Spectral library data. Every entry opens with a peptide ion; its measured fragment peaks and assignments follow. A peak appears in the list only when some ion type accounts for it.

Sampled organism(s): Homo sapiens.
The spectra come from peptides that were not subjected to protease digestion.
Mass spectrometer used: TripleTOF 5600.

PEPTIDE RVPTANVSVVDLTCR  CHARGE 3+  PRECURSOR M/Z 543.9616
120.080 43 b2-NH3^2+
175.115 45 y1
215.100 47 internal VD
256.172 35 b2
278.122 65 y2
314.173 36 internal VVD
379.179 149 y3
413.232 69 b8^2+
436.264 56 b4-H2O
454.264 50 b9-NH3^2+
454.284 99 b4
492.264 341 y4
507.298 38 b5-H2O
512.306 76 b10^2+
525.310 277 b5
590.261 44 y5-NH3
607.283 678 y5
622.326 36 b6-NH3
639.321 115 y12^2+
639.353 961 b6
688.346 56 y6-H2O
706.351 999 y6
710.429 147 a7
738.426 218 b7
797.448 38 a8
805.417 243 y7
807.443 559 b8-H2O
825.455 150 b8
874.437 56 y8-H2O
892.460 687 y8
896.537 96 a9
906.508 274 b9-H2O
924.515 166 b9
991.506 50 y9
How sure: confident, 99%

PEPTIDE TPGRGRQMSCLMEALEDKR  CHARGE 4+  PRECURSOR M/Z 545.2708
175.116 301 y1
303.215 999 y2
331.169 144 y8^3+
418.241 136 y3
529.261 191 y4-H2O
547.282 583 y4
594.299 712 b11^2+
660.367 496 y5
724.347 610 b13^2+
731.394 266 y6
759.865 150 b14^2+
842.464 190 y7-H2O
860.451 252 y7
954.433 175 b9-NH3
1074.484 358 b10
1318.588 367 b12
1447.649 502 b13
1518.678 241 b14
1875.846 217 b17
How sure: confident, 99%

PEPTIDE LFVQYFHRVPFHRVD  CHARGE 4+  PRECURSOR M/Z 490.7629
101.072 47 immonium Q
110.071 260 immonium H
112.085 54 immonium R-NH3
120.080 912 immonium F
134.042 79 y1
136.072 206 immonium Y
219.146 280 internal FV-CO
228.130 147 internal VQ
233.160 614 a2
247.142 73 internal FV
261.164 104 b2
285.129 79 internal FH
375.197 56 internal FVQ
389.220 38 y3
437.232 71 y10^3+
441.234 61 internal FHR
526.268 60 y4
538.289 74 internal PFHR
604.300 63 internal YFHR
616.318 143 y14^3+
616.654 208 y14^3+ isotope
637.349 42 internal PFHRV
655.328 37 y10^2+
673.342 63 y5
770.396 516 y6
777.407 51 b12-H2O^2+
800.885 61 y12^2+
869.457 86 y7
980.523 80 precursor^2+
1008.536 38 y8-NH3
1025.557 71 y8
1162.615 162 y9
1309.697 421 y10
1455.775 89 y11-NH3
1472.756 691 y11
1582.801 181 y12-H2O
1583.798 373 y12-NH3
1600.816 484 y12
1699.886 999 y13
1960.038 923 precursor
How sure: confident, 99%

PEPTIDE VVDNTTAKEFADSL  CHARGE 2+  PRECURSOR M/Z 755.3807
120.078 258 immonium F
171.148 999 a2
219.138 453 y2
314.171 236 b3
331.125 222 internal DNT
387.191 152 y4-H2O
405.214 267 y4
430.195 152 internal VDNT
476.251 201 internal AKEF
646.319 208 b12^2+
791.380 211 y7-H2O
809.413 190 y7
880.435 243 y8
958.501 220 b9
963.498 162 y9-H2O
981.482 223 y9
1082.537 239 y10
1105.567 153 b10
1176.585 210 b11
1291.619 161 b12
1311.601 323 y12
How sure: confident, 99%